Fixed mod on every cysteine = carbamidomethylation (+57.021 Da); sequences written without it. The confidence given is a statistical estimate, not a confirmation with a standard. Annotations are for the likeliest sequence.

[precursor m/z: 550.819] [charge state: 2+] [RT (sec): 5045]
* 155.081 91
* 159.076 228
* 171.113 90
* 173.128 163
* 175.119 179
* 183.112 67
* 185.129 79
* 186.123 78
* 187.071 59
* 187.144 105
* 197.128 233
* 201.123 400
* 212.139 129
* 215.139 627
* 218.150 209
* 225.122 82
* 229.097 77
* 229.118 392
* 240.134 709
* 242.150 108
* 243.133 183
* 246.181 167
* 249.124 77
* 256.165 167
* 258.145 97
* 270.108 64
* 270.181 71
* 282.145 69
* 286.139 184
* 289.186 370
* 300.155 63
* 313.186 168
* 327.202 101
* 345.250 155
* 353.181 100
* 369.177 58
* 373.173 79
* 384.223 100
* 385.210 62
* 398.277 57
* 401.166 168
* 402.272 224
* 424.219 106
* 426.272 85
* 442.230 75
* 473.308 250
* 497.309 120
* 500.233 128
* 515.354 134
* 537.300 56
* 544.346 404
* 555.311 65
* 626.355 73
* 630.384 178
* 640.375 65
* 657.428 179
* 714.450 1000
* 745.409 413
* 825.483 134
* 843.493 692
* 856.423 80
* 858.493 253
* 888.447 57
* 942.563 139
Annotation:
- y2, 218.150
- y3, 289.186
- y4, 402.272
- y5, 473.308
- y6, 544.346
- y7, 657.428
- y8, 714.450
- y9, 843.493
- y10, 942.563
- b2, 159.076
- b3, 258.145
- y2-NH3, 201.123
- y9-H2O, 825.483
- b3-H2O, 240.134
- b4-H2O, 369.177
- int GL, 171.113
- int LA, 185.129
- int EG, 187.071
- int VE, 229.118
- int GLA, 242.150
- int LAA, 256.165
- int EGL-H2O, 282.145
- int VEG, 286.139
- int EGL, 300.155
- int GLAA, 313.186
- int AALA, 327.202
Best hit: GTVEGLAALAAK, probability 99%
Mods: none | Matched intensity: 57% | Source protein: Glutamate-ammonia ligase adenylyltransferase (glnE, Q5LQG7) | Location: 350-361 | Observed mass: 1099.623 Da
Probable second peptide in the scan: ELLDDGIVVK (2+), giving b2 243.133, y2 246.181, y3 345.250, y5 515.354, y6 630.384, y7 745.409, y8 858.493

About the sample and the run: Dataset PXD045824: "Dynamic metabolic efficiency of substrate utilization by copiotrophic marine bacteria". The study covers Alteromonas macleodii and Ruegeria pomeroyi DSS-3. Conditions of this sample: strain: DSS-3; material: cells; medium: acetate. Protein cleavage by trypsin. The peptides were measured on Orbitrap Fusion.